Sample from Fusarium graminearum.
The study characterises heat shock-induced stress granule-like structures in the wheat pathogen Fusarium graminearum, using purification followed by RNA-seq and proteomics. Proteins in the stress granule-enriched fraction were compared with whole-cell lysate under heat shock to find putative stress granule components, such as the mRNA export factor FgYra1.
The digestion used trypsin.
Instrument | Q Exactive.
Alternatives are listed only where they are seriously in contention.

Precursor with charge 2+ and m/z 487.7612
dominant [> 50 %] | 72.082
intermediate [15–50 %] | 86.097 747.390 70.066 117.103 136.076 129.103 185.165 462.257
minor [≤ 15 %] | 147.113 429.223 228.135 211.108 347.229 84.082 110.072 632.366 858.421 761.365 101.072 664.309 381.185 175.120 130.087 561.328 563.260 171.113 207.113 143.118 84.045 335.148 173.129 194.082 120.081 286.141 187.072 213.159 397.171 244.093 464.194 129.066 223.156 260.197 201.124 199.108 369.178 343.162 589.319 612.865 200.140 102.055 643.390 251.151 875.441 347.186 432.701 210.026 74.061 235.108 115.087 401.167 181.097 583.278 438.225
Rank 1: VQDAVDSLK, 0.99
Formula: C41H71N11O16; Bonds covered: 8 of 8; Measured neutral mass: 973.508 Da
Labelled peaks:
mz,ion
72.082,imm(V)
86.097,imm(L/I)
747.390,y7
129.103,y1-H2O
462.257,y4
147.113,y1
429.223,y8-H2O²⁺
228.135,b2
211.108,b2-NH3
347.229,y3
84.082,imm(K-NH3)
632.366,y6
858.421,y8-NH3
101.072,imm(Q)
130.087,y1-NH3
561.328,y5
171.113,int(AV)
143.118,int(AV-CO)
84.045,imm(Q-NH3)
173.129,int(SL-CO)
286.141,int(DAV)
187.072,int(DA)
397.171,b4-NH3
244.093,int(QD)
260.197,y2
201.124,int(SL)
343.162,b3
200.140,a2
875.441,y8
401.167,int(DAVD)
438.225,y8²⁺